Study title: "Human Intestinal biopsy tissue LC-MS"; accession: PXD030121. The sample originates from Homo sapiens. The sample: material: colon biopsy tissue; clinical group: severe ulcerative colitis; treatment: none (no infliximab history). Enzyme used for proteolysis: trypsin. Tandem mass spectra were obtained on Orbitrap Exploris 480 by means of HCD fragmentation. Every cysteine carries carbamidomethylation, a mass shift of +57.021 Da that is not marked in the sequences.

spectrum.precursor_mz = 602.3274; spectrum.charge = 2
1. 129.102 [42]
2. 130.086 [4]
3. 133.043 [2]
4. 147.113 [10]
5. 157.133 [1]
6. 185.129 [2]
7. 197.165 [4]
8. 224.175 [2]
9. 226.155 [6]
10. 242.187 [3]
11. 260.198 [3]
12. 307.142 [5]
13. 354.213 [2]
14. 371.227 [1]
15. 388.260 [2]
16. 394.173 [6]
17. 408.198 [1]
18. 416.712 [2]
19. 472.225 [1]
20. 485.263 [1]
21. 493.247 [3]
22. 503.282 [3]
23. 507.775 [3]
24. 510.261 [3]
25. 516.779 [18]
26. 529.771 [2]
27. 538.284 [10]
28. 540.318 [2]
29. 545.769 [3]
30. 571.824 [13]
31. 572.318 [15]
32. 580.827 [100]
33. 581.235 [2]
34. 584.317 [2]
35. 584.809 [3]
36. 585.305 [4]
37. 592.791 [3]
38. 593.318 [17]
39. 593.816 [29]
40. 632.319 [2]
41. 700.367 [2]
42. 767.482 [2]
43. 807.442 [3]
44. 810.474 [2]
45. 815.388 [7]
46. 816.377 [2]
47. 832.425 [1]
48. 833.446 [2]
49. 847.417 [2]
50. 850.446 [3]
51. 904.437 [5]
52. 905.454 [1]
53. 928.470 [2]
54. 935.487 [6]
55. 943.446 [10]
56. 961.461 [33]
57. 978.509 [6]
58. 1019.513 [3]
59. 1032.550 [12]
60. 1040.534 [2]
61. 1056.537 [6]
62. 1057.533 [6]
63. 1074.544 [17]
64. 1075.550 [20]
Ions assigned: 147.11 = y1, 307.14 = y2, 394.17 = y3, 493.25 = y4, 850.45 = y7, 978.51 = y9, 1075.55 = y10, 538.28 = y10^2, 226.16 = b2, 354.21 = b4, 540.32 = b6, 810.47 = b8, 1057.53 = b10, 129.10 = y1-H2O, 130.09 = y1-NH3, 832.43 = y7-H2O, 961.46 = y9-NH3, 529.77 = y10-NH3^2, 1040.53 = b10-NH3, 593.32 = precursor-H2O^2, 593.82 = precursor-NH3^2, 133.04 = immonium C(cam)
Putative peptide: KPGASVK[+43.0058]VSCK
Chance of being right: 0.90
Elemental formula: C50H90N16O16S
Monoisotopic mass: 1202.6441 Da
Precursor error: -3.2 ppm
Share of listed intensity explained: 43%
Backbone bonds with an ion: 8 of 10
Neutral mass: 1202.640 Da
Residues whose order the peaks leave open: G3-A4, S5-V6
Probably mixed in: KLGGSQEDQIK, 2+, precursor 601.82. Ions: 242.19 = b2, 260.20 = y2, 503.28 = y4, 700.37 = b7, 815.39 = b8, 847.42 = y7, 904.44 = y8, 943.45 = b9, 1056.54 = b10, 1074.54 = y10